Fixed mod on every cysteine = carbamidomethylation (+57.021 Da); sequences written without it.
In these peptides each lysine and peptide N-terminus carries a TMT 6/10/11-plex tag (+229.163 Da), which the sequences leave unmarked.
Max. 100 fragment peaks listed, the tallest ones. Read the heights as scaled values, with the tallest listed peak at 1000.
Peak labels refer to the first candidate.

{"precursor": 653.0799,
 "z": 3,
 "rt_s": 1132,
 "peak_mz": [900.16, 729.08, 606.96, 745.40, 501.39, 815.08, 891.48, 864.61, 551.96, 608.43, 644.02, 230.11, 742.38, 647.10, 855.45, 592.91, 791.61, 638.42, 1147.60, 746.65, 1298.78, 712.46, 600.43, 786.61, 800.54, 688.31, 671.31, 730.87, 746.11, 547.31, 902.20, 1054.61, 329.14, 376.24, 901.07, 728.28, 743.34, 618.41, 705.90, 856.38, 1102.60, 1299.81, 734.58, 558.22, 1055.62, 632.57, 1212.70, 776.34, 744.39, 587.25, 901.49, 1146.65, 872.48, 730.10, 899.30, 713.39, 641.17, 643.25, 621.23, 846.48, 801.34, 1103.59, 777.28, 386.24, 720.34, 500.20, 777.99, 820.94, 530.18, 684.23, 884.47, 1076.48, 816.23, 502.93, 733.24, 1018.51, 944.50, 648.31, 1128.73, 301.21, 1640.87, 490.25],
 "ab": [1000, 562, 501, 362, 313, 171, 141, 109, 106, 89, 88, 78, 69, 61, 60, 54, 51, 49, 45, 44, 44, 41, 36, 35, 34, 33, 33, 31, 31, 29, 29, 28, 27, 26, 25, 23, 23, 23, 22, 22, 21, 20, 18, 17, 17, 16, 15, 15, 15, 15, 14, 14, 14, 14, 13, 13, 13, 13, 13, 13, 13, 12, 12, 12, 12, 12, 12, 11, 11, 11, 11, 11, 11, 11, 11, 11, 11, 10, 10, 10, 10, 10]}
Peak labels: 376.24 = y1 +K; 547.31 = y3 +GN; 745.40 = y5 +PT; 1102.60 = y6 +K; 551.96 = y6++; 608.43 = y7++ +I; 644.02 = y8++ +A; 729.08 = y10++ +GI; 786.61 = y11++ +D; 815.08 = y12++ +G; 329.14 = b1 +V; 501.39 = b3 +GD; 671.31 = b5 +GI; 742.38 = b6 +A; 855.45 = b7 +I; 606.96 = b8++ +K; 705.90 = b10++ +PT; 791.61 = b12++ +GN; 728.28 = y5-NH3; 743.34 = b6 M+1; 856.38 = b7 M+1; 1103.59 = y6 M+1
Peptide: VGDGIAIKPTGNK
ID confidence: very high, 99%
Modified residues: only the fixed ones
Chemical formula: C79[13C]12H156N19[15N]3O24
Calculated mass: 1956.1976 Da
Error: +10.3 ppm
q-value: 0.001
From protein: PTS system glucose-specific EIIA component (crr, P69783)
Location: 47-59
Measured neutral mass: 1956.218 Da
Residues the ladder does not order: G4-I5, P9-T10, G11-N12

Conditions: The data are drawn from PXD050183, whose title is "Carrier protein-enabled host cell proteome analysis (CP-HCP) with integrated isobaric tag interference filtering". Sample source (organism): Escherichia coli. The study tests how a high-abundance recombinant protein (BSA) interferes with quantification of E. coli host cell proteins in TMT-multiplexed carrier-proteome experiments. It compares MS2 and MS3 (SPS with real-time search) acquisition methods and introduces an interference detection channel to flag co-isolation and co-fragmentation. The sample: strain: DH5-alpha; material: cell lysate digest; medium: LB broth. Protein cleavage by trypsin. Acquired on Orbitrap Fusion with CID. Fragments were measured at unit resolution, so match them within 0.5 m/z.